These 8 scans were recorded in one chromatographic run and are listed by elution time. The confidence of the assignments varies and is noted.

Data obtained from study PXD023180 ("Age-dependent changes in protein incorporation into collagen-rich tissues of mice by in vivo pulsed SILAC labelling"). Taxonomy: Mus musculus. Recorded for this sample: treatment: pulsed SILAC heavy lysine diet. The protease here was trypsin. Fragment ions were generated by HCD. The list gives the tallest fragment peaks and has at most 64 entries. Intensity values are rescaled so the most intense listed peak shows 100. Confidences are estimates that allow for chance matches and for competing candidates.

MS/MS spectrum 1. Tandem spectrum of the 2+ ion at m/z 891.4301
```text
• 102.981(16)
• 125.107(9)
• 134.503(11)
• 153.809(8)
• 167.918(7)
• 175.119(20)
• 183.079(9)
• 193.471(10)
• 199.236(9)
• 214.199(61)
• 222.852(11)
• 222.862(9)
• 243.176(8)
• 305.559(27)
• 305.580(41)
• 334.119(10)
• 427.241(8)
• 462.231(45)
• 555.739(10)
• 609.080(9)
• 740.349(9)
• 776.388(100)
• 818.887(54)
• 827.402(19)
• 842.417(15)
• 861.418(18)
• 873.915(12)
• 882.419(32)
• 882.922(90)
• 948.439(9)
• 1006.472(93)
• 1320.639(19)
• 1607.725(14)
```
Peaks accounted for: y_1 +R = 175.119 | y_4 +TGE = 462.231 | y_7 +KGE = 776.388 | y_9 +GD = 948.439 | y_16 2+ = 827.402 | b_11 = 1006.472 | b_14 +KGE = 1320.639 | y_16-NH3 2+ = 818.887 | precursor-H2O 2+ = 882.419 | precursor-NH3 2+ = 882.922
Candidates, best first:
1) GAP[Oxidation]GPQGPRGDKGETGER, 30%
2) none of these, 70%

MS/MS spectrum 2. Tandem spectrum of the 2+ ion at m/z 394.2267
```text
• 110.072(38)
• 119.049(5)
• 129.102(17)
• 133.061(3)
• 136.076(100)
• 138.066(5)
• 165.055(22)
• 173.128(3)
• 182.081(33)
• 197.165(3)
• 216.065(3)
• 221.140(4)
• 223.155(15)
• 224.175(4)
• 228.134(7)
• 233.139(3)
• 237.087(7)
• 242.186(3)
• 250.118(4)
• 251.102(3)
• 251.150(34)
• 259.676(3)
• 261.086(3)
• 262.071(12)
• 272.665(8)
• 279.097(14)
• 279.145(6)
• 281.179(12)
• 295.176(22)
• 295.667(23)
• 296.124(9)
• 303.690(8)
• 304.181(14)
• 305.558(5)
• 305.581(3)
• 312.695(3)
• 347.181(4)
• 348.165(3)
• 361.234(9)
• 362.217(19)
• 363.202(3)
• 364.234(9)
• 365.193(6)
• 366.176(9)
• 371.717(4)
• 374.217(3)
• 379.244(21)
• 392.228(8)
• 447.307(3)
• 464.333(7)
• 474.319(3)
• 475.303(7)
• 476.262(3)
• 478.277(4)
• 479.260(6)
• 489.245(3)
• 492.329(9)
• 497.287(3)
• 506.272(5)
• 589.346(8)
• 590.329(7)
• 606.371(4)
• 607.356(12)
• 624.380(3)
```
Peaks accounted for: y_1 +Y = 182.081 | y_3 +GG = 296.124 | b_2 +HL = 251.150 | b_3 +L = 364.234 | b_4 +K = 492.329 | b_6 +GG = 606.371 | b_6 2+ = 303.690 | b_2-H2O = 233.139 | b_4-H2O = 474.319 | b_4-NH3 = 475.303 | b_6-NH3 = 589.346 | b_6-NH3 2+ = 295.176 | a_2 = 223.155 | a_4 = 464.333 | LK internal = 242.186 | imm H = 110.072 | imm Y = 136.076
Candidates, best first:
1) HLLKGGY, 60%
2) none of these, 40%

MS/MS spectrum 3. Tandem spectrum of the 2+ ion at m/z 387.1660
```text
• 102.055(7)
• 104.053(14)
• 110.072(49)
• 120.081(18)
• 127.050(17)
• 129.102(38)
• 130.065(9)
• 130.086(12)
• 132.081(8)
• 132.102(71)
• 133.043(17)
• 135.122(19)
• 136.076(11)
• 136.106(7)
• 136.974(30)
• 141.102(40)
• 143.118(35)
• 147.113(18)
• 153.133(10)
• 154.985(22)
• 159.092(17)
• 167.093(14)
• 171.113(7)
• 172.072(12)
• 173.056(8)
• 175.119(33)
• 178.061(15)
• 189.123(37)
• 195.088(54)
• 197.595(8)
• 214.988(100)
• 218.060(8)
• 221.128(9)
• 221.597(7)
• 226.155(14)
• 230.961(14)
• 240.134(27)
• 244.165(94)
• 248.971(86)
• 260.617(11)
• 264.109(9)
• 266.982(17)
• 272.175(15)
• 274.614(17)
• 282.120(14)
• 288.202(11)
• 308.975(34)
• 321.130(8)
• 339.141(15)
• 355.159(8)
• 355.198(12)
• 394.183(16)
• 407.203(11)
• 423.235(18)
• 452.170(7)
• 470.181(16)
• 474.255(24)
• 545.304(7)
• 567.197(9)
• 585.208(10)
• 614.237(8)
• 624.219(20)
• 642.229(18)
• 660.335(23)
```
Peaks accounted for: y_1 +L = 132.102 | y_2 +G = 189.123 | b_2 +GH = 195.088 | b_3 +S = 282.120 | b_4 +G = 339.141 | b_5 +M = 470.181 | b_6 +D = 585.208 | b_7 +G = 642.229 | y_2-H2O = 171.113 | b_3-H2O = 264.109 | b_4-H2O = 321.130 | b_5-H2O = 452.170 | b_6-H2O = 567.197 | b_7-H2O = 624.219 | a_2 = 167.093 | a_7 = 614.237 | imm M = 104.053 | imm H = 110.072
Candidates, best first:
1) GHSGMDGL, 99%
Modifications: none; Monoisotopic mass: 772.3174 Da; Mass error: +0.1 ppm; Source protein: Collagen alpha-2(I) chain (Col1a2, Q01149)

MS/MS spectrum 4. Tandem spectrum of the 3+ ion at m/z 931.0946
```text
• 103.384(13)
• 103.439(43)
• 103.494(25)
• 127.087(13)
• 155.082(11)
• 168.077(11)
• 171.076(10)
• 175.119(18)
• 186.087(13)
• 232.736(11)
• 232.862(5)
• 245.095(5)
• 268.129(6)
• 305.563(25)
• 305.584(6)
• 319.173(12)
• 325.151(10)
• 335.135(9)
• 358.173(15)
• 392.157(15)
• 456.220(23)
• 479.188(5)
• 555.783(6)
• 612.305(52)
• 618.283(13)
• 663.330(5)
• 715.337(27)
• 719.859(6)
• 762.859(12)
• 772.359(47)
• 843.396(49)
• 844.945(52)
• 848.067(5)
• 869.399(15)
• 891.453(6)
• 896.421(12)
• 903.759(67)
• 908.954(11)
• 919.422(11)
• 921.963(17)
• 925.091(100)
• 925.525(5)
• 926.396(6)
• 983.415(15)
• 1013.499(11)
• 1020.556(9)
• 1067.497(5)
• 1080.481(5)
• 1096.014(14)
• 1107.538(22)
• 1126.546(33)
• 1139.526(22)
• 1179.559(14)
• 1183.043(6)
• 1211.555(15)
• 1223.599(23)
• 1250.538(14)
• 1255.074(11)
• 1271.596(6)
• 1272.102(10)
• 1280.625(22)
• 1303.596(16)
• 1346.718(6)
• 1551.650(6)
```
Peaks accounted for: y_1 +R = 175.119 | y_3 +SG = 319.173 | y_6 +P[Oxidation]GE = 618.283 | y_7 +P = 715.337 | y_7 2+ = 358.173 | y_8 +G = 772.359 | y_9 +A = 843.396 | y_11 +GL = 1013.499 | y_12 +P[Oxidation] = 1126.546 | y_13 +P = 1223.599 | y_13 2+ = 612.305 | y_14 +G = 1280.625 | y_16 2+ +P[Oxidation]M = 762.859 | y_19 2+ +PP[Oxidation]G = 896.421 | y_22 2+ +ERG = 1067.497 | y_23 2+ +G = 1096.014 | y_24 2+ +S = 1139.526 | y_25 2+ +S = 1183.043 | y_26 2+ +G = 1211.555 | y_27 2+ +S = 1255.074 | y_28 2+ +P = 1303.596 | y_28 3+ = 869.399 | b_2 +QG = 186.087 | b_2-H2O = 168.077 | b_10-NH3 = 926.396 | b_11-NH3 = 983.415 | b_14-NH3 = 1250.538 | b_17-NH3 = 1551.650 | precursor-H2O 3+ = 925.091 | GP-CO internal = 127.087 | GP internal = 155.082 | P[Oxidation]G internal = 171.076 | P[Oxidation]M internal = 245.095 | GPP[Oxidation] internal = 268.129 | GPP[Oxidation]G internal = 325.151
Candidates, best first:
1) QGPSGSSGERGPP[Oxidation]GP[Oxidation]MGPP[Oxidation]GLAGPP[Oxidation]GESGR, 45%
2) QGPSGSSGERGPP[Oxidation]GPM[Oxidation]GPP[Oxidation]GLAGPP[Oxidation]GESGR, 25%
3) none of these, 30%

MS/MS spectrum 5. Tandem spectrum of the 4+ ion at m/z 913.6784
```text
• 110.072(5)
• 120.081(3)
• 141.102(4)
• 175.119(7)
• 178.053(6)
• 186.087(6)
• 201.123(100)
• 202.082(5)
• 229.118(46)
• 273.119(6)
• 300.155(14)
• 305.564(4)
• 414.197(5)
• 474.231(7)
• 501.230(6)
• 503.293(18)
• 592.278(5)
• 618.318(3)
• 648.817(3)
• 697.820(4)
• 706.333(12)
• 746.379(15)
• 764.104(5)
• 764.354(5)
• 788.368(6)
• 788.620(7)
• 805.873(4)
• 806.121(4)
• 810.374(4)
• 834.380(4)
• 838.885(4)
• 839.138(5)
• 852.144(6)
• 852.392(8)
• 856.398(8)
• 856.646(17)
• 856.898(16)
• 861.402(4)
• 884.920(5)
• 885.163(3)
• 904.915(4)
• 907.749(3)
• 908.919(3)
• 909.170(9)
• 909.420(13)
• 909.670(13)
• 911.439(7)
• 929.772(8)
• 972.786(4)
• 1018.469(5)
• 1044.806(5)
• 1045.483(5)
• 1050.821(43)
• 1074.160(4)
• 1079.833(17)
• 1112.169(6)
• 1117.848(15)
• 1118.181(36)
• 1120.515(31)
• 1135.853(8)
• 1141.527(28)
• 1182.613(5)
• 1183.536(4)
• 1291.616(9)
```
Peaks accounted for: y_1 +R = 175.119 | y_4 +TIN = 503.293 | y_5 +D = 618.318 | y_6 +Q = 746.379 | y_7 +D = 861.402 | y_11 = 1291.616 | y_19 2+ = 1120.515 | y_23 3+ = 929.772 | y_24 3+ +E = 972.786 | y_25 3+ +H = 1018.469 | y_26 3+ +P = 1050.821 | y_27 3+ +S = 1079.833 | y_28 3+ +N = 1117.848 | y_29 3+ +A = 1141.527 | y_29 4+ = 856.398 | b_2 +DI = 229.118 | b_3 +A = 300.155 | b_4 +N = 414.197 | b_5 +S = 501.230 | b_11 2+ = 648.817 | b_12 2+ +N[Deamidated] = 706.333 | b_12-NH3 2+ = 697.820 | a_2 = 201.123 | precursor-H2O 4+ = 908.919 | precursor-NH3 4+ = 909.170 | AN internal = 186.087 | NS internal = 202.082 | ANS internal = 273.119 | imm H = 110.072 | y_29 4+ M+1 = 856.646 | y_29 4+ M+2 = 856.898 | precursor-NH3 4+ M+1 = 909.420 | precursor-NH3 4+ M+2 = 909.670 | y_28 3+ M+1 = 1118.181
Candidates, best first:
1) DIANSPHELYRN[Deamidated]NYATMRPDSTEIDQDTINR with an M+1 precursor, 75%
2) DIANSPHELYRNNYATMRPDSTEIDQDTINR with an M+2 precursor, 15%
Source protein: Collagen alpha-2(VI) chain (Col6a2, Q02788)

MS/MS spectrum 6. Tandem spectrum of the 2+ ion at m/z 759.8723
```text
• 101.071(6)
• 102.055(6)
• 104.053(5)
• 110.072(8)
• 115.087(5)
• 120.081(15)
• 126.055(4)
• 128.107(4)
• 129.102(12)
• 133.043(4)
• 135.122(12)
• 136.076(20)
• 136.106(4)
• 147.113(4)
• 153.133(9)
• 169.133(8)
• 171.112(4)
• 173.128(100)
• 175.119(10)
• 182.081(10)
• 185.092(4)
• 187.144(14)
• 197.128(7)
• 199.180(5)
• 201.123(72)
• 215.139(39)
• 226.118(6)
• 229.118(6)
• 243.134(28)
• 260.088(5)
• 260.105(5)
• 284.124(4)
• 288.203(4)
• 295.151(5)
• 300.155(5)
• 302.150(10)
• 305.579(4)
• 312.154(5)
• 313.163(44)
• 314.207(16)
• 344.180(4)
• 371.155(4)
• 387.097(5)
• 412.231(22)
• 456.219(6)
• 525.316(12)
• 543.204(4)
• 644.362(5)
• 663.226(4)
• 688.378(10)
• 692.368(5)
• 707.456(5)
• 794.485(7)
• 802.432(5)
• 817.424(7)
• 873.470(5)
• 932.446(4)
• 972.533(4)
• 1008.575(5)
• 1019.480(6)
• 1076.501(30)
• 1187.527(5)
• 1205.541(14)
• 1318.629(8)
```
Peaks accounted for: y_1 +K[Label:13C(6)] = 153.133 | y_2 +C[Carbamidomethyl] = 313.163 | y_3 +V = 412.231 | y_4 +L = 525.316 | y_5 +Y = 688.378 | y_6 +E = 817.424 | y_7 +D = 932.446 | y_8 +S = 1019.480 | y_9 +G = 1076.501 | y_10 +E = 1205.541 | y_11 +L = 1318.629 | b_2 +SI = 201.123 | b_3 +L = 314.207 | y_1-H2O = 135.122 | y_1-NH3 = 136.106 | y_2-H2O = 295.151 | y_10-H2O = 1187.527 | a_2 = 173.128 | LE-CO internal = 215.139 | LE internal = 243.134 | GSD internal = 260.088 | VC[Carbamidomethyl] internal = 260.105 | LEG internal = 300.155 | imm E = 102.055 | imm C(cam) = 133.043 | imm Y = 136.076
Candidates, best first:
1) SILEGSDEYLVC[Carbamidomethyl]K[Label:13C(6)], 90%
Modifications: carbamidomethylation on C12 and a heavy SILAC label on K13; Monoisotopic mass: 1517.7379 Da; Mass error: -5.2 ppm

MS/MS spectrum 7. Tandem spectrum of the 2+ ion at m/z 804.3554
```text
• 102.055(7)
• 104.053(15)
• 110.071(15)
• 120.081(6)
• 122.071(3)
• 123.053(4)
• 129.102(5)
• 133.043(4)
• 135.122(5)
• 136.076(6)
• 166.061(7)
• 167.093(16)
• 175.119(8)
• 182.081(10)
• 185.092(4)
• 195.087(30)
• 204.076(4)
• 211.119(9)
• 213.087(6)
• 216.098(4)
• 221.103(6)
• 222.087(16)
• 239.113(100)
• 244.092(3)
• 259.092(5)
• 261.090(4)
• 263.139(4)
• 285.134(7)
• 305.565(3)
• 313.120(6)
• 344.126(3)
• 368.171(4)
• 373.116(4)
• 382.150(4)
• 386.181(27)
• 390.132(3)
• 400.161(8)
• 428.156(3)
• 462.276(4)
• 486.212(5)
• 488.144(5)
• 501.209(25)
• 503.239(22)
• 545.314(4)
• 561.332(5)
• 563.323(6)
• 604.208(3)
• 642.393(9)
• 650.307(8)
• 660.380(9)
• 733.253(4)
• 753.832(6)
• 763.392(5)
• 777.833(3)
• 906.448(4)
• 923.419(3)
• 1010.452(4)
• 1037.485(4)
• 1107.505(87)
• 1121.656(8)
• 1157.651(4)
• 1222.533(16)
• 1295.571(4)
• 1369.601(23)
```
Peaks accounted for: y_1 +R = 175.119 | y_4 +PAC[Carbamidomethyl] = 503.239 | y_5 +F = 650.307 | y_6 +L = 763.392 | y_7 +C[Carbamidomethyl] = 923.419 | y_8 +S = 1010.452 | y_9 +P = 1107.505 | y_10 +D = 1222.533 | y_11 +F = 1369.601 | y_12 2+ +H = 753.832 | b_2 +TH = 239.113 | b_3 +F = 386.181 | b_4 +D = 501.209 | y_4-NH3 = 486.212 | b_2-H2O = 221.103 | b_3-H2O = 368.171 | a_2 = 211.119 | PS internal = 185.092 | DP internal = 213.087 | HF internal = 285.134 | HFD internal = 400.161 | imm H = 110.071 | imm F = 120.081 | imm C(cam) = 133.043
Candidates, best first:
1) THFDPSC[Carbamidomethyl]LFPAC[Carbamidomethyl]R, 99%
Modifications: carbamidomethylation on C7 and carbamidomethylation on C12; Monoisotopic mass: 1606.7021 Da; Mass error: -3.6 ppm; Source protein: Carbonic anhydrase 3 (Ca3, P16015)

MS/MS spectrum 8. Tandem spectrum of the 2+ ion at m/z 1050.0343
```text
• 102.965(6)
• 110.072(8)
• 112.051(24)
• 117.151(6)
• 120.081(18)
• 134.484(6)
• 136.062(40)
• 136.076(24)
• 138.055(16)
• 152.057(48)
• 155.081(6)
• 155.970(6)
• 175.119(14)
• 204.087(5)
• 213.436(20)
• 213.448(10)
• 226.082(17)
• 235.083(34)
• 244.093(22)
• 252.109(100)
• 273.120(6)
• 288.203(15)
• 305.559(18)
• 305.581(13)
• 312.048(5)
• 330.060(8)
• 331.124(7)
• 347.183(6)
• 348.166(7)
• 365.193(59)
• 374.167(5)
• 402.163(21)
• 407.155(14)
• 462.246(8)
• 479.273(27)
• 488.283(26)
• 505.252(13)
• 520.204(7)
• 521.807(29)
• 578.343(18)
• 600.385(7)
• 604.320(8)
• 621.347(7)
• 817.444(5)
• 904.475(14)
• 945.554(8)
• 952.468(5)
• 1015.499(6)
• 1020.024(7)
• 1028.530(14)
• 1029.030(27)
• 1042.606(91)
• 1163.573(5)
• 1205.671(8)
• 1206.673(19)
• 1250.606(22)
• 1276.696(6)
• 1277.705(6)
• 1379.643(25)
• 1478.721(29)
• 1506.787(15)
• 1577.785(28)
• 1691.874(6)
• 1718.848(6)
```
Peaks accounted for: y_1 +R = 175.119 | y_2 +I = 288.203 | y_4 +AE = 488.283 | y_7 +TLD = 817.444 | y_8 +S = 904.475 | y_10 +MQ = 1163.573 | y_11 +S = 1250.606 | y_12 +E = 1379.643 | y_13 +V = 1478.721 | y_14 +V = 1577.785 | b_5 = 621.347 | y_9-NH3 = 1015.499 | b_2-H2O = 235.083 | b_3-H2O = 348.166 | b_4-NH3 = 505.252 | b_5-NH3 = 604.320 | imm H = 110.072
Candidates, best first:
1) N[Deamidated]HIRVVESMQSTLDAEIR, 80%
2) none of these, 20%